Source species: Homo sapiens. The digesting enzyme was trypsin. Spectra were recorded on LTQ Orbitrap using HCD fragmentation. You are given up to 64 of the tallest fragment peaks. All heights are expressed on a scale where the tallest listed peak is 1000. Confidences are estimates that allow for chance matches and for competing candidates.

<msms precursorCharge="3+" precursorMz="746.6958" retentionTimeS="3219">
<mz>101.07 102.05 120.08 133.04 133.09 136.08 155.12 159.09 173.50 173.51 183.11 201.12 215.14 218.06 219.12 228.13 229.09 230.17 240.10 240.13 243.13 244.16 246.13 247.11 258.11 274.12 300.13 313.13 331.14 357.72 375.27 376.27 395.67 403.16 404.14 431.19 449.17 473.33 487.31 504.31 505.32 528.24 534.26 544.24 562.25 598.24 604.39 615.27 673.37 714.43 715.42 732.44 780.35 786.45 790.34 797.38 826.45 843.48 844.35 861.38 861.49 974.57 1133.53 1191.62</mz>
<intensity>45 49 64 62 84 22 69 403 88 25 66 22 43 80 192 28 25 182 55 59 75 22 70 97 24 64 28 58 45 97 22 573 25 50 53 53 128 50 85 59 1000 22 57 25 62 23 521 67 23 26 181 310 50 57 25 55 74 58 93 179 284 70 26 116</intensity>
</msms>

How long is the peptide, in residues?
Residues: 17.

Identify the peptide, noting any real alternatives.
M(ox)VSDINNAWGC(cam)LEQVEK(tmt) (prob. 0.99)

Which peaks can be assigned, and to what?
y2+ (505.32); y1+ (376.27); y3+ (604.39); immonium W (159.09); y4+ (732.44); y5+ (861.49); a2+ (219.12); intact tag (230.17); y4-NH3+ (715.42); b8+ (861.38); b4+ (449.17); y8+ (1191.62); y4-H2O++ (357.72); b2+ (247.11); b8-NH3+ (844.35); y2-H2O+ (487.31); internal-GC(cam) (218.06); internal-LE (243.13); internal-C(cam)L-CO (246.13); y6+ (974.57); b2-CH4SO+ (183.11); internal-C(cam)L (274.12); immonium C(cam) (133.04); b5+ (562.25); y5-H2O+ (843.48); a5+ (534.26); internal-EQ-H2O (240.10); b8-CH4SO+ (797.38); internal-WGC(cam) (404.14); internal-C(cam)LE (403.16); immonium E (102.05); immonium Q (101.07); internal-GC(cam)L (331.14); internal-LE-CO (215.14); internal-IN (228.13); internal-NNA (300.13); y4-H2O+ (714.43); b7+ (790.34); internal-NN (229.09); b5-H2O+ (544.24); internal-EQ (258.11); y2-H2O++ (244.16)

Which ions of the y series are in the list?
y1, y2, y3, y4, y5, y6 and y8.